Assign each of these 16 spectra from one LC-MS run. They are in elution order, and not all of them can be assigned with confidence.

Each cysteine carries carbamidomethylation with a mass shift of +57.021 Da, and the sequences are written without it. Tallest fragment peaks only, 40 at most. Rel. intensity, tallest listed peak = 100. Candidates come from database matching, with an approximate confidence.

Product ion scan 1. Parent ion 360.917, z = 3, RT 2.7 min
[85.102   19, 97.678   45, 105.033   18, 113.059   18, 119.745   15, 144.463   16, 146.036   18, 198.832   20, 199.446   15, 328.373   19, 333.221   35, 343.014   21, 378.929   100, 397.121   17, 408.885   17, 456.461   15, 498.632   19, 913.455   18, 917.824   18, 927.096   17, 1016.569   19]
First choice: not identified

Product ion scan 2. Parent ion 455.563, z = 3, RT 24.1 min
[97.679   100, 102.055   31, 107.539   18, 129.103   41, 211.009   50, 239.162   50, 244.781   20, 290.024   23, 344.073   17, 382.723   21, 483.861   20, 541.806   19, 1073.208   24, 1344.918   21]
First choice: TTTLANDM[+15.9949]KVASP (toss-up)
Explained peaks: -

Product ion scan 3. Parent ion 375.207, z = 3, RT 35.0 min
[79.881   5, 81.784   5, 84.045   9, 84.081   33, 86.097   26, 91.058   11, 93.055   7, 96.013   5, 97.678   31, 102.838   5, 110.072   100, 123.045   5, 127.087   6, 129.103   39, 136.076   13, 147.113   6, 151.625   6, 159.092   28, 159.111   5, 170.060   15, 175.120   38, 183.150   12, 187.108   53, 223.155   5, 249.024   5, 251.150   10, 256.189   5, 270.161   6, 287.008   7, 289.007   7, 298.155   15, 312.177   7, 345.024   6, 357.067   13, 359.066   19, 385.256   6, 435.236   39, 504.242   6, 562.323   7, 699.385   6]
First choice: unknown

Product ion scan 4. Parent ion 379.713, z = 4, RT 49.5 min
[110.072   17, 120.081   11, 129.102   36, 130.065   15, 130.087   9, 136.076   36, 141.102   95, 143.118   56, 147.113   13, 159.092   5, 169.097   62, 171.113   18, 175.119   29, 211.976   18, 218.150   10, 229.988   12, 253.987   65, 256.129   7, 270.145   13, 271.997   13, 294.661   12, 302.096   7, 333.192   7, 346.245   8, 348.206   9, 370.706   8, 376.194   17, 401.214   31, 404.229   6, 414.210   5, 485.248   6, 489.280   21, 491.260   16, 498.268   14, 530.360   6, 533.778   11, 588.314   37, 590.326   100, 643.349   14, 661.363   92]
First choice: no confident match

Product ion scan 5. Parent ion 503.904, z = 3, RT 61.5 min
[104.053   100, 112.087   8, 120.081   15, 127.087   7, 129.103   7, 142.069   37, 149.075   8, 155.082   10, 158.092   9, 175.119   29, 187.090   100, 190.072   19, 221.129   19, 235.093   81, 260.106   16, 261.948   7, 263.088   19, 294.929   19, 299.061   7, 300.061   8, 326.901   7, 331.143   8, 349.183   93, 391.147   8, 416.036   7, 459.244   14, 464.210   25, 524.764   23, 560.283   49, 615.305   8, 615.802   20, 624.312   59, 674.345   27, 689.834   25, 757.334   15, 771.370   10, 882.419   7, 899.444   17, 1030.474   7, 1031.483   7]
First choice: unassigned

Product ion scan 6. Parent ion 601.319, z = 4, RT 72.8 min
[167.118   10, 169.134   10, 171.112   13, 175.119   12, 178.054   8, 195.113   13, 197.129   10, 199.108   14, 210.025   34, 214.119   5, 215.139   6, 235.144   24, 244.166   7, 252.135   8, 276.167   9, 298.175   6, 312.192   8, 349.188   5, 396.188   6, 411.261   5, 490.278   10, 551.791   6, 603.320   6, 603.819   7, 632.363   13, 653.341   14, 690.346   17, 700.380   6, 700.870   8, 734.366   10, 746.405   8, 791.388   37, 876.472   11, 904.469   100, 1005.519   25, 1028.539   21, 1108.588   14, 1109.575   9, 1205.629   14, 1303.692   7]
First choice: no confident match
Several fragments fit a peptide of similar m/z: GIYRYPPGPPPPPGAHNPTSTVK (4+), giving 171.112 [b(2)+], 490.278 [b(4)+], 632.363 [y(6)+], 653.341 [b(5)+], 746.405 [y(7)+], 904.469 [b(8)+], 1205.629 [y(12)+]

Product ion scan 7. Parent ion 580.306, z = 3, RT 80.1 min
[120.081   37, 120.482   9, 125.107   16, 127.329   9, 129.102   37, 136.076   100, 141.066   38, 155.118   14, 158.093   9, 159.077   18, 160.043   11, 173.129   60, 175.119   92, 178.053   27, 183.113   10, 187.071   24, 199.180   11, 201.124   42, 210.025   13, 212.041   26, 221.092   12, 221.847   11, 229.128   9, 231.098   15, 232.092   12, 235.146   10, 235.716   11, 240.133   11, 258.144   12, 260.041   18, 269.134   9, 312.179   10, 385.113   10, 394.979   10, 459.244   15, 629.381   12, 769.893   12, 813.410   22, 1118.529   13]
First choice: LSGSLAEWHEAVQRR (likely)
Explained peaks: 158.093 [y(1)-NH3+], 173.129 [a(2)+], 175.119 [y(1)+], 183.113 [b(2)-H2O+], 201.124 [b(2)+], 232.092 [int. SGS], 240.133 [b(3)-H2O+], 258.144 [b(3)+], 629.381 [y(5)+], 769.893 [y(13)++], 813.410 [y(14)++]

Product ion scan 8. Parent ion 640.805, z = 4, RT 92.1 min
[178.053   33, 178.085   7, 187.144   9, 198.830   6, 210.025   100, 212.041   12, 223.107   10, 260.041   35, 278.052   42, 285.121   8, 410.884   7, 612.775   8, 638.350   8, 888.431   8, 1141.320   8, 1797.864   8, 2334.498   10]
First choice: unknown

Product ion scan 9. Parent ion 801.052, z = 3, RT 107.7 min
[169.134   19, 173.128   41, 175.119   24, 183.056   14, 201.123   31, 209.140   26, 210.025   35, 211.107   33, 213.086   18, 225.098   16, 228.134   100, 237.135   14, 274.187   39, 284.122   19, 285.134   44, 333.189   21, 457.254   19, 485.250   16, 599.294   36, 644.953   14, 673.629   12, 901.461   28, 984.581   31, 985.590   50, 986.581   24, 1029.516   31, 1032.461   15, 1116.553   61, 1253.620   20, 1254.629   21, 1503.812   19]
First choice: no confident match

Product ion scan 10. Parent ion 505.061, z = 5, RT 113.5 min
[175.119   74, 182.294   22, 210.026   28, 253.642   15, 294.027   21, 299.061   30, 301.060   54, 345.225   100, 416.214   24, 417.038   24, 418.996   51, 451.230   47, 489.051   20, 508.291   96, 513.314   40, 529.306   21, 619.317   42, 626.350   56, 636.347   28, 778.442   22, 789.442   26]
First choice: unidentified

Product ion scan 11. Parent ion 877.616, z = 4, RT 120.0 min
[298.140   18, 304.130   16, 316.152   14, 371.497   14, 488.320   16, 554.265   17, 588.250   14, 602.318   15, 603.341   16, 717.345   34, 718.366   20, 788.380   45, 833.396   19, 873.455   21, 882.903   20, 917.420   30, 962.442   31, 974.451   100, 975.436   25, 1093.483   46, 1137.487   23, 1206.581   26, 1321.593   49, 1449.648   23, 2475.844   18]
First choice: unknown

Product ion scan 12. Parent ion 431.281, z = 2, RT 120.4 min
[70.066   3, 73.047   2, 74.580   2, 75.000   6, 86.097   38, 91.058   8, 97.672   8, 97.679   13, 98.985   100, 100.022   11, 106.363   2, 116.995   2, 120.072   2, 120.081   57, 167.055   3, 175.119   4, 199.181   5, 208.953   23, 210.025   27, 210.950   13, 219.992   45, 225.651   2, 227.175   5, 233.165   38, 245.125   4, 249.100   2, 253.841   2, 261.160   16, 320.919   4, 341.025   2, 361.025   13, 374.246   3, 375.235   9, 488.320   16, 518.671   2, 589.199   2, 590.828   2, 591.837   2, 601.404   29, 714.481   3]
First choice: none found

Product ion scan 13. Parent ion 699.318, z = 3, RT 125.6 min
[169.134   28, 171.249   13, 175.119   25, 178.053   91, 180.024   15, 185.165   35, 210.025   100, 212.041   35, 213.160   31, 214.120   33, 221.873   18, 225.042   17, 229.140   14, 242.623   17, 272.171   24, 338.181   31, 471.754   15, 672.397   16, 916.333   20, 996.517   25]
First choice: unidentified

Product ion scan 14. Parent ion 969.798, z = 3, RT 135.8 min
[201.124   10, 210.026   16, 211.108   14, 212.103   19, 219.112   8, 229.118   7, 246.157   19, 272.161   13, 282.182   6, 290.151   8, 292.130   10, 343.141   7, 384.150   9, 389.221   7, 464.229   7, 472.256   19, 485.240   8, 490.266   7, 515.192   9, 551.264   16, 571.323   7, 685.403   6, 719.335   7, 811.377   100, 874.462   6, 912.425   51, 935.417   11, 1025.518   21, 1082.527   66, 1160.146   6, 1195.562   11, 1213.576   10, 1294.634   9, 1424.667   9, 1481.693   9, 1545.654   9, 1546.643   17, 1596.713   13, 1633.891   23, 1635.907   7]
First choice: not identified

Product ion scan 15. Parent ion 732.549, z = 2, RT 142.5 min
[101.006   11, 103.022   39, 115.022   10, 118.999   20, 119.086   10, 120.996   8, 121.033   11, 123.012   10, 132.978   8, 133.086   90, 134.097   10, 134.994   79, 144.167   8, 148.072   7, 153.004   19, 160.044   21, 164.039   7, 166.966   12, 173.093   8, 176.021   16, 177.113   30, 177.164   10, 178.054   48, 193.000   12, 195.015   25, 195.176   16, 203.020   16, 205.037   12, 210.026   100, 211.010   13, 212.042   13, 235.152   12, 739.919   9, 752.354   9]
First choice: no peptide assigned

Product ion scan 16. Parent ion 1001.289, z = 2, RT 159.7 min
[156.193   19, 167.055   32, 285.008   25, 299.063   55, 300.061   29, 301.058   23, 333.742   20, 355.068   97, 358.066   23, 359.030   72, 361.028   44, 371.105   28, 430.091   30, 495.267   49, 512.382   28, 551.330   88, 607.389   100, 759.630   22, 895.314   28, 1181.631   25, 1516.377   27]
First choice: not identified

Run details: The study covers Leishmania tarentolae and Trypanosoma cruzi cruzi. enzyme=trypsin. The instrument was Q Exactive, and the fragmentation method was HCD.